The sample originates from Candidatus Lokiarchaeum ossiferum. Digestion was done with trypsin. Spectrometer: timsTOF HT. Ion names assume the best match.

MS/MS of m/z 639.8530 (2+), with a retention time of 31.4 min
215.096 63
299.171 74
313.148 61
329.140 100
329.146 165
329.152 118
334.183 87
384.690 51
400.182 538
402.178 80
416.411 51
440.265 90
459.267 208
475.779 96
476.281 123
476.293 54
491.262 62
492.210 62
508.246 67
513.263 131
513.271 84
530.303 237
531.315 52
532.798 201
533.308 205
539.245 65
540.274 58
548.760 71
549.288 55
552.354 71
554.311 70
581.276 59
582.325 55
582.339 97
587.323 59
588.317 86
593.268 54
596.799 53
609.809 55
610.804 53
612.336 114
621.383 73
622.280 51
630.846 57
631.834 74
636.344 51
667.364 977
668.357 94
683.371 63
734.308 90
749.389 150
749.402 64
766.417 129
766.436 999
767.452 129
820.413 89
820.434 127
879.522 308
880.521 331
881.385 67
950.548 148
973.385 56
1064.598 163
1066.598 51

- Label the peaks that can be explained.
  y4: 459.267
y5 +A: 530.303
y6 +H: 667.364
y6(2+): 334.183
y7 +V: 766.436
y8 +I: 879.522
y8(2+): 440.265
y9 +A: 950.548
y9(2+): 475.779
y10 +N: 1064.598
y10(2+): 532.798
y11(2+) +V: 582.339
b3 +DVN: 329.146
b4 +A: 400.182
b5 +I: 513.263
b6 +V: 612.336
b7 +H: 749.389
b8 +A: 820.434
y5-17: 513.271
y7-17: 749.402
precursor-18(2+): 630.846
int. NAI: 299.171
y8+i: 880.521

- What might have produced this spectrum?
    DVNAIVHAGQVR [0.99]

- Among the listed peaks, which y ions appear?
  y4, y5, y6, y7, y8, y9, y10 and y11.

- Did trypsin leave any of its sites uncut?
  None present.

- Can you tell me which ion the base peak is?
  m/z 766.436, ion y7, the last 7 residues (VHAGQVR), charge 1+.